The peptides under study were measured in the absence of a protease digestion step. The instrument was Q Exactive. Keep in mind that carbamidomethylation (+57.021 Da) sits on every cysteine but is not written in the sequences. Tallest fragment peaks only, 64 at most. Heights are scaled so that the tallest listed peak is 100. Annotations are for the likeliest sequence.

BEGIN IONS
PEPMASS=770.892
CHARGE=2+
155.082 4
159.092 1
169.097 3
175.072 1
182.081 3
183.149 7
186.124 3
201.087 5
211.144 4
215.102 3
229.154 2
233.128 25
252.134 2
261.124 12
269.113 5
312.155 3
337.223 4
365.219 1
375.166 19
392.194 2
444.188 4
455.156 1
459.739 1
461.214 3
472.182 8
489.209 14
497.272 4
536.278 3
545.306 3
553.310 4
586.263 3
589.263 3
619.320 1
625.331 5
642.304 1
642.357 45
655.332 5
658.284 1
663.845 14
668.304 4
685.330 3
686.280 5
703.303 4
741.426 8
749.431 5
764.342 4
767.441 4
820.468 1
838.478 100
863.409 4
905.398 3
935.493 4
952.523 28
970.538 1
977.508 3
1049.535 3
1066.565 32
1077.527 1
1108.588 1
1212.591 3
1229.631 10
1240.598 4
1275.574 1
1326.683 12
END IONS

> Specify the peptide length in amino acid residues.
14 residues long.

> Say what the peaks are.
201.087 = y2-H2O | 215.102 = b2 | 233.128 = int(PY-CO) | 261.124 = int(PY) | 312.155 = b3 | 375.166 = int(PYN) | 489.209 = int(PYNN) | 545.306 = y5 | 553.310 = int(PRGLE) | 586.263 = int(PYNNP) | 589.263 = b5 | 625.331 = y6-NH3 | 642.357 = y6 | 655.332 = y12-NH3++ | 663.845 = y12++ | 685.330 = int(PYNNPV) | 686.280 = b6-NH3 | 703.303 = b6 | 741.426 = y7 | 820.468 = y8-H2O | 838.478 = y8 | 935.493 = y9-NH3 | 952.523 = y9 | 1049.535 = y10-NH3 | 1066.565 = y10 | 1212.591 = y11-NH3 | 1229.631 = y11 | 1326.683 = y12

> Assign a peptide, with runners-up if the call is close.
VDPYNNPVPRGLEA
Match probability: 99%

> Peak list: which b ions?
b2, b3, b5 and b6.